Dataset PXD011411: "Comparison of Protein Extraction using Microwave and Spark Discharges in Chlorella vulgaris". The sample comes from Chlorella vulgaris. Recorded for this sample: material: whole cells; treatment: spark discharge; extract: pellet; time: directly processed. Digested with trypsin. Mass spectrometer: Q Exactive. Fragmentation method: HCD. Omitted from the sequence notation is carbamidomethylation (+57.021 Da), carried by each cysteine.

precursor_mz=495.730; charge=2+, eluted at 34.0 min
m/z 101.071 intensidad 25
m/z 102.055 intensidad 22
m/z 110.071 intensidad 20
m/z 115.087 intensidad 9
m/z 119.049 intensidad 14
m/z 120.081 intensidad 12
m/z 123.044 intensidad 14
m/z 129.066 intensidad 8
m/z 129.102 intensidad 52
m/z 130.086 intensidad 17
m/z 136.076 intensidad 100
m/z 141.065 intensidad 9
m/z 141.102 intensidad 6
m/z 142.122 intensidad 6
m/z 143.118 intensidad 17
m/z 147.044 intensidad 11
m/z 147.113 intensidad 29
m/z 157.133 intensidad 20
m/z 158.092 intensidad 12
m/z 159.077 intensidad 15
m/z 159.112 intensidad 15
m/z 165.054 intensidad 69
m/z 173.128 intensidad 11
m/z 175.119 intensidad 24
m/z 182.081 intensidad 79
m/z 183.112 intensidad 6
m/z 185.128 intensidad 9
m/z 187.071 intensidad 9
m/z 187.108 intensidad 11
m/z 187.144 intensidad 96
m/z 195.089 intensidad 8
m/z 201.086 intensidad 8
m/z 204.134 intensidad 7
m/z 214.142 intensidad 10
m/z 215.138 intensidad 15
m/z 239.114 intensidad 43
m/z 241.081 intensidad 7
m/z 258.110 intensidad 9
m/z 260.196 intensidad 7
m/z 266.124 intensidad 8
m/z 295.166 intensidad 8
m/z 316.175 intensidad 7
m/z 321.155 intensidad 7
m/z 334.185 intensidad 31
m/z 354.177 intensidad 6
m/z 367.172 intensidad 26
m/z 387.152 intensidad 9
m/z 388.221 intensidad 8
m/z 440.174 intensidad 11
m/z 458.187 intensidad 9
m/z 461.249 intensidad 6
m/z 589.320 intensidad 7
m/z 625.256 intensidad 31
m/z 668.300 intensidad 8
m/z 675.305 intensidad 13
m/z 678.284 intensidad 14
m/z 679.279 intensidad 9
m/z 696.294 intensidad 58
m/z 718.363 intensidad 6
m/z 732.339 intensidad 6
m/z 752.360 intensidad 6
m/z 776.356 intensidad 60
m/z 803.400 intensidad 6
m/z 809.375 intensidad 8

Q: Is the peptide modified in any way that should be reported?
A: No modifications to list.

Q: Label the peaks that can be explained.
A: 101.071: imm. Q; 102.055: imm. E; 110.071: imm. H; 136.076: imm. Y; 182.081: y(1)+; 239.114: b(2)+; 295.166: y(2)+; 367.172: b(3)+; 387.152: int QEE; 458.187: int QEEA; 625.256: b(5)+; 668.300: a(6)+; 678.284: b(6)-H2O+; 696.294: b(6)+; 809.375: b(7)+

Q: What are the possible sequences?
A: THQEEALY
Estimated confidence: 95%

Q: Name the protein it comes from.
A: Ferredoxin (D9Q98_004942, A0A9D4YWN5), residues 120 to 127.

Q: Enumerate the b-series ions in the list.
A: b2, b3, b5, b6 and b7.